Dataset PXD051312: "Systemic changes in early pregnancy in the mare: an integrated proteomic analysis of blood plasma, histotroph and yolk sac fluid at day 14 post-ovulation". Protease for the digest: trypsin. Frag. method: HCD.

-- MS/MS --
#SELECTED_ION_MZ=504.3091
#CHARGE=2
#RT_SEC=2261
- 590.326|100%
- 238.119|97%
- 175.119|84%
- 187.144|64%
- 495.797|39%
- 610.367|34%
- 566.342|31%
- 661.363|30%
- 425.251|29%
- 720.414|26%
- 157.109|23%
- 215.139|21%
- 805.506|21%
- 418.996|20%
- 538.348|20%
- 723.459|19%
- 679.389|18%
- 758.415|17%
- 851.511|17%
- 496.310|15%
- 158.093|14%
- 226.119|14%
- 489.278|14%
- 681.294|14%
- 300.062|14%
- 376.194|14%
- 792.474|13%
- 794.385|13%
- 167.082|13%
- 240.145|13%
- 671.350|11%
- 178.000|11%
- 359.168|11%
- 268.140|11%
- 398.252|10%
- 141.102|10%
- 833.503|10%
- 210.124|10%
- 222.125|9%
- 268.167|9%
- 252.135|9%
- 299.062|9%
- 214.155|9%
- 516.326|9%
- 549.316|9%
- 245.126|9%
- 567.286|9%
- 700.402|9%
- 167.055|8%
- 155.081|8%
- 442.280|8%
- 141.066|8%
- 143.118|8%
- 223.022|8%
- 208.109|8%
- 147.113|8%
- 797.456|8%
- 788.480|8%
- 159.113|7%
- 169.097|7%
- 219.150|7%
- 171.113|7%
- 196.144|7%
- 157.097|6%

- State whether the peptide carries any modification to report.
  None to report.

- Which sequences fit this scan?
  RQLPAPGLR
Match confidence: near certain, 99%

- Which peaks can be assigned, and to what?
  y1-H2O 157.109
y1-NH3 158.093
y1 175.119
internal APG 226.119
b2-NH3 268.140
internal PGL 268.167
b3 398.252
y4-NH3 425.251
y4 442.280
parent-NH3 2+ 495.797
a5 538.348
b5-NH3 549.316
b5 566.342
y6 610.367
b7 720.414
y7 723.459
a8 805.506
b8 833.503
y8 851.511

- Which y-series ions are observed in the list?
  y1, y4, y6, y7 and y8.